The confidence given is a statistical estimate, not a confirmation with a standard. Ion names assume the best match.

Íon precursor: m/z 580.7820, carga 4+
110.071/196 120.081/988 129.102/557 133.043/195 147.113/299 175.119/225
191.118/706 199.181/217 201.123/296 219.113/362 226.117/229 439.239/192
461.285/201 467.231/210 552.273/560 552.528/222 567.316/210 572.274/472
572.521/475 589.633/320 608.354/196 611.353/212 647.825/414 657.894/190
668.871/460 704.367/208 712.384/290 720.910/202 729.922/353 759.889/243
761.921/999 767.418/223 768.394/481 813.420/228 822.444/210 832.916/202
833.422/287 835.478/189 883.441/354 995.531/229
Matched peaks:
110.071 immonium H
120.081 immonium F
129.102 y1-H2O
133.043 immonium C(cam)
147.113 y1
461.285 y3
552.273 y17^4
552.528 y17^4 isotope
608.354 y4
647.825 y9^2
704.367 y10^2
759.889 y11-NH3^2
768.394 y5
832.916 y12^2
833.422 y12^2 isotope
883.441 y13^2
Suggested sequence: NPDDLTEQIHEFLC[Carbamidomethyl]FWKK (probable, 90%)
Intensity explained: 42%
Observed mass: 2319.099 Da
Order not shown by the fragments: P2-L5, E7-Q8, H10-L13, W16-K17

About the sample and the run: Recorded for this sample: run type: standard. Fragmentation used: HCD. Source: synthetic peptides.